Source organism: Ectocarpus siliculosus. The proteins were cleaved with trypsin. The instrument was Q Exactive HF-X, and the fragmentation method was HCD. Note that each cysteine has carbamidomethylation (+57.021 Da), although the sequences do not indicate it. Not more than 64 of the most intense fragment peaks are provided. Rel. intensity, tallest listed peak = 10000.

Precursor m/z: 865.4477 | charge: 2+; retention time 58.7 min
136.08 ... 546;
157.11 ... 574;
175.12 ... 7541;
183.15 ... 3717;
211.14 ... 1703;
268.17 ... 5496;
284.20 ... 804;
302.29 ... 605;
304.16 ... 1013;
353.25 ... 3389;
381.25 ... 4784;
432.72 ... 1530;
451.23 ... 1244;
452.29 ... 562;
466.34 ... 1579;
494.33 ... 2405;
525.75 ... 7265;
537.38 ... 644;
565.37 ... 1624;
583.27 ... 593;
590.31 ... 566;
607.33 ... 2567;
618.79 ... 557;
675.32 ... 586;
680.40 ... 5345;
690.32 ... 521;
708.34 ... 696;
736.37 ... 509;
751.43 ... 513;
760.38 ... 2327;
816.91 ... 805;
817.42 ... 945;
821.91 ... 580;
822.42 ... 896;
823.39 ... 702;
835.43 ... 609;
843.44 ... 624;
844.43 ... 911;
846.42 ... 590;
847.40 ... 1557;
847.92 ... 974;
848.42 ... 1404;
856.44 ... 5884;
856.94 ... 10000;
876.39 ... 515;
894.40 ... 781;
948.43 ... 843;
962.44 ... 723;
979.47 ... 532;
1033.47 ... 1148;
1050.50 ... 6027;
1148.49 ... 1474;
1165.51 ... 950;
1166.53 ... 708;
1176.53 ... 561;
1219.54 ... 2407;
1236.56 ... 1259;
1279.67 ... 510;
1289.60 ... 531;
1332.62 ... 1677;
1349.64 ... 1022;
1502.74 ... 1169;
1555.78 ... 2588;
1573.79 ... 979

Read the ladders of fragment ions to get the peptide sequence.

The 2+ precursor ion, m/z 865.4477, has neutral mass 1728.881 Da.

Stepping through the y ions from the C-terminus, beginning from water plus a proton (19.018):
y1 175.12: +156.10 = R
y2 304.16: +129.04 = E
y3 451.23: +147.07 = F
y4 607.33: +156.10 = R
y5 736.37: +129.04 = E
y? 1050.50: +314.13 = a gap consistent with Q + W
y? 1165.51: +115.01 = D
y? 1236.56: +71.05 = A
y? 1349.64: +113.08 = L/I
The last y ion falls 380.25 short of MH+, which corresponds to an unassigned stretch

Reading from the N-terminal end, the b series starts at a proton (1.007):
b2 211.14: +210.13 = a gap consistent with L/I + P
b3 268.17: +57.03 = G
b4 381.25: +113.08 = L/I
b5 494.33: +113.08 = L/I
b6 565.37: +71.04 = A
b7 680.40: +115.03 = D
b? 1279.67: +599.27 = an unassigned stretch
b? 1555.78: +276.11 = a gap consistent with E + F
MH+ - H2O - last b ion: 156.10 = R

From these steps alone: [210.13 Da]GLLAD[314.13 Da]ERFER. L = Leu or Ile.

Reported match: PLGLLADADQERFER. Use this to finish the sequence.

PL accounts for the 210.13 gap (calc. 210.137).
ADQ accounts for the 314.13 gap (calc. 314.123).
Whole peptide: calculated 1728.879 Da, measured 1728.881.

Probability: 0.99
Assignments:
mz,ion
157.11,y1-H2O
175.12,y1
183.15,a2
211.14,b2
268.17,b3
284.20,internal LGL
304.16,y2
353.25,a4
381.25,b4
451.23,y3
466.34,a5
494.33,b5
525.75,y8++
537.38,a6
565.37,b6
583.27,y9++
607.33,y4
618.79,y10++
675.32,y11++
680.40,b7
736.37,y5
760.38,y13++
816.91,y14++
817.42,y14++ 13C
846.42,y6-H2O
847.40,y6-NH3
856.44,parent-H2O++
856.94,parent-NH3++
962.44,y7-NH3
1033.47,y8-NH3
1050.50,y8
1148.49,y9-NH3
1165.51,y9
1219.54,y10-NH3
1236.56,y10
1279.67,b12
1332.62,y11-NH3
1349.64,y11
1555.78,b14